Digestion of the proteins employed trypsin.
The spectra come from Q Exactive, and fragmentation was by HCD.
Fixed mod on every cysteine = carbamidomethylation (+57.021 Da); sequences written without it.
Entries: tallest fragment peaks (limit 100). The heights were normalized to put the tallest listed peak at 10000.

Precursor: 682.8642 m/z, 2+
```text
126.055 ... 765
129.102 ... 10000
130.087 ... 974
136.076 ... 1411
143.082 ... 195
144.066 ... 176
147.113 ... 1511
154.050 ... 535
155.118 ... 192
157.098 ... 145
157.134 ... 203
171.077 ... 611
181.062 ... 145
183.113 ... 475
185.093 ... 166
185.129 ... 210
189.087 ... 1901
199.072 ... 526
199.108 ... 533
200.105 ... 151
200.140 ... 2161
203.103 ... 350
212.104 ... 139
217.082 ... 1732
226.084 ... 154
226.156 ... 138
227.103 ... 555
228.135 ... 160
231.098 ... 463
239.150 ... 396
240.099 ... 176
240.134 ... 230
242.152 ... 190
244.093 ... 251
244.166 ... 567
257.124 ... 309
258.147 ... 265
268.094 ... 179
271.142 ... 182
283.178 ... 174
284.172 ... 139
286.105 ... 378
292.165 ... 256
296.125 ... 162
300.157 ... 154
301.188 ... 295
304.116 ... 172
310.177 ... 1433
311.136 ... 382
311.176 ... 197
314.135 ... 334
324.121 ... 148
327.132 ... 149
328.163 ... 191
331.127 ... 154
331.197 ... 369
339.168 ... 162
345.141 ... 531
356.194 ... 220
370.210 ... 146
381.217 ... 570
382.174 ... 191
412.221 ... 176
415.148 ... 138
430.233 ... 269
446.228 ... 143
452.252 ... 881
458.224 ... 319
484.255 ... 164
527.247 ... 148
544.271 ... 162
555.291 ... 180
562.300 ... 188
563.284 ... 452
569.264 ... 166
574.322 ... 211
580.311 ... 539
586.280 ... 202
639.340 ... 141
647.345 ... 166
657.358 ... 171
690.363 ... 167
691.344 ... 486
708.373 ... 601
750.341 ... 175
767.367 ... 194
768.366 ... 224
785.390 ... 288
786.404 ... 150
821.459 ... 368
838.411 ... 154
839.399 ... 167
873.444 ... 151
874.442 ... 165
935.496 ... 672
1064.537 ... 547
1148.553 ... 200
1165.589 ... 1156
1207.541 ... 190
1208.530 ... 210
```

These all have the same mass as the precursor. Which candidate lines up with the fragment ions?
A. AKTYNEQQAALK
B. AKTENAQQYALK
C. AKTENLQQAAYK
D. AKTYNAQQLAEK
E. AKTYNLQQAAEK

Candidate C.

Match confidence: confident
Explained peaks: 129.102 [y1-H2O], 130.087 [y1-NH3], 136.076 [imm. Y], 147.113 [y1], 183.113 [b2-NH3], 200.140 [b2], 271.142 [int QAA], 283.178 [b3-H2O], 292.165 [y2-H2O], 301.188 [b3], 310.177 [y2], 327.132 [int TEN-H2O], 328.163 [int QQA], 345.141 [int TEN], 356.194 [int NLQ], 370.210 [int LQQ], 381.217 [y3], 412.221 [b4-H2O], 430.233 [b4], 452.252 [y4], 458.224 [int TENL], 484.255 [int NLQQ], 527.247 [b5-NH3], 544.271 [b5], 563.284 [y5-NH3], 580.311 [y5], 647.345 [y11²⁺], 657.358 [b6], 691.344 [y6-NH3], 708.373 [y6], 821.459 [y7], 935.496 [y8], 1064.537 [y9], 1148.553 [y10-NH3], 1165.589 [y10]
Looks chimeric with: SESENPESM[Oxidation]DSMEKDSPK, charge 3, m/z 681.61; its peaks: 217.082 [b2], 244.166 [y2], 304.116 [b3], 331.197 [y3], 446.228 [y4], 574.322 [y5]